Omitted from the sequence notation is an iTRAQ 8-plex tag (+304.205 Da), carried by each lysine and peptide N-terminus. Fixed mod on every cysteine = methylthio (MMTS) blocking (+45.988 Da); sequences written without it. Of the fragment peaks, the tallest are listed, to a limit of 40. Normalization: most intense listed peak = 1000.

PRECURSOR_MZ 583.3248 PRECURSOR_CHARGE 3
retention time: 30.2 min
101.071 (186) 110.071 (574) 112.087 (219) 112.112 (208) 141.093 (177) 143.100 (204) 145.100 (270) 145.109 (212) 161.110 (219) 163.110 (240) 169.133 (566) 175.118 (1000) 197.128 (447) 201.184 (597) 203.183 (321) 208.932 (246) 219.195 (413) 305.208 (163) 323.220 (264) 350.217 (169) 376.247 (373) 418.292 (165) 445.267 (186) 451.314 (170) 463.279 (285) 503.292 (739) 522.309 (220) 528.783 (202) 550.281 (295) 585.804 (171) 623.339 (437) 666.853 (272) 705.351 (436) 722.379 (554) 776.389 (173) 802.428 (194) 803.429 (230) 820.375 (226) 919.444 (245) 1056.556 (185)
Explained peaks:
- 101.071: immonium Q
- 112.087: immonium R-NH3
- 175.118: y(1)
- 376.247: b(1)
- 445.267: b(2)-H2O
- 463.279: b(2)
- 503.292: y(4)
- 522.309: b(7)++
- 623.339: b(9)++
- 666.853: b(10)++
- 705.351: y(6)
- 820.375: y(7)
- 919.444: y(8)
Top hit: ASPLRVDSDSLQR (99%)
Share of listed intensity explained: 39%; Cleavages seen: 8 of 12; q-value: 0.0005; Precursor neutral mass: 1746.953 Da

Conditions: Sample source (organism): Triticum aestivum. Conditions of this sample: strain: near-isogenic line pair qDSI.4B.1-8; material: flag leaf; time: 7 days after anthesis; fraction: 8. Digestion was done with trypsin. The instrument in this experiment was Q Exactive HF.